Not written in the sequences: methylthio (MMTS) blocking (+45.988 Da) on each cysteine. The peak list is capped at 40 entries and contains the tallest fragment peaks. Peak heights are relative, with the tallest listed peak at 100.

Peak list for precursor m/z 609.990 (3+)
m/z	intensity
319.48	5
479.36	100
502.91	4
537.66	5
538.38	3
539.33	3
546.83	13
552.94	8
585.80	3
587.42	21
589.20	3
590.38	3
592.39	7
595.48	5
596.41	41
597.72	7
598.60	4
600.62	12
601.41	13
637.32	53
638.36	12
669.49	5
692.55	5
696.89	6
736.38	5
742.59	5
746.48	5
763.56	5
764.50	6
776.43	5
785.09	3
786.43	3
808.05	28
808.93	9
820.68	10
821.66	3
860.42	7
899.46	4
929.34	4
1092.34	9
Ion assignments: 637.32 y7, 736.38 y8, 899.46 y9, 742.59 y15^2, 929.34 b10, 1092.34 b11, 546.83 b11^2, 596.41 b12^2, 587.42 b12-H2O^2, 638.36 y7 iso1
Assignment: DATGAEATVIYVPPPGAAK, 90%
Modifications: none; Calculated mass: 1826.9414 Da; Share of listed intensity explained: 37%; Cleavages seen: 4 of 18; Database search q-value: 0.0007; Precursor neutral mass: 1826.948 Da

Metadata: The sample was prepared from Bemisia tabaci. Sample details: material: whole adult insects; medium: cotton seedlings. Enzymatic digestion was performed using trypsin. Analysis was carried out on LTQ Orbitrap Velos. Fragment m/z values are accurate only to about 0.5.